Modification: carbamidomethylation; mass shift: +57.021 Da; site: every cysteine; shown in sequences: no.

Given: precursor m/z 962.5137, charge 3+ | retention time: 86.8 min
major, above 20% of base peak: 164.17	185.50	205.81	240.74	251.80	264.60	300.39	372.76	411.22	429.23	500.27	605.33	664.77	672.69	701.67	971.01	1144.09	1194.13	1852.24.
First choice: [Acetyl]-TLTAAVAQFAPSEDKAANLDTIVDLLR (60%)
What each peak is: 971.01 = y(18)²⁺ | 1144.09 = y(21)²⁺ | 429.23 = b(4) | 500.27 = b(5) | 411.22 = b(4)-H2O

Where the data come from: Source species: Mycolicibacterium smegmatis. The sample: material: cells; genotype: CarD-FLAG; treatment: anhydrotetracycline induction; dose: 1 ng/mL anhydrotetracycline; time: stationary phase (24 h); medium: Middlebrook 7H9 with 0.2% glycerol and 0.05% Tween 80; extract: anti-FLAG immunoprecipitation eluate. Protease for the digest: trypsin. Fragmentation was carried out by HCD, with Orbitrap Fusion Lumos as the instrument.